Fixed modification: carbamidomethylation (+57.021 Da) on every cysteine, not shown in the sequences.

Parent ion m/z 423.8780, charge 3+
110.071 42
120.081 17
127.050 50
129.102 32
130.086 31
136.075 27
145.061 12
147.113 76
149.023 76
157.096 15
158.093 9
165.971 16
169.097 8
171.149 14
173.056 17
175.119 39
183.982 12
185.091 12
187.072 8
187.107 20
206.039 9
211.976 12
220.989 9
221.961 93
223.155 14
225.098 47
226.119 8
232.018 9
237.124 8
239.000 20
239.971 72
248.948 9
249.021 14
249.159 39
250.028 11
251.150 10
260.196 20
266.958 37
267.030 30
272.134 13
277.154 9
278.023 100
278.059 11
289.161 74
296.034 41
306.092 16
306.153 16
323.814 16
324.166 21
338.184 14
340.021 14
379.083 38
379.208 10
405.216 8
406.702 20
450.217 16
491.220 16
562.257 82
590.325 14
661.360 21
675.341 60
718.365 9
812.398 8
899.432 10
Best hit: GDVVSHIASDNR
How sure: very strong
Formula: C51H84N18O20 | Error: +1.0 ppm | Explained intensity: 28% | Residues the ladder does not order: G1-D2, S9-D10
Identified fragments:
  175.119 y1
  289.161 y2
  491.220 y4
  562.257 y5
  675.341 y6
  812.398 y7
  406.702 y7++
  899.432 y8
  450.217 y8++
  173.056 b2
  158.093 y1-NH3
  272.134 y2-NH3
  145.061 a2
  306.153 int. VSH-H2O
  324.166 int. VSH
  338.184 int. SHI
  110.071 imm(H)

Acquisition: Proteolysis was carried out with trypsin. The instrument was Q Exactive, and the fragmentation method was HCD.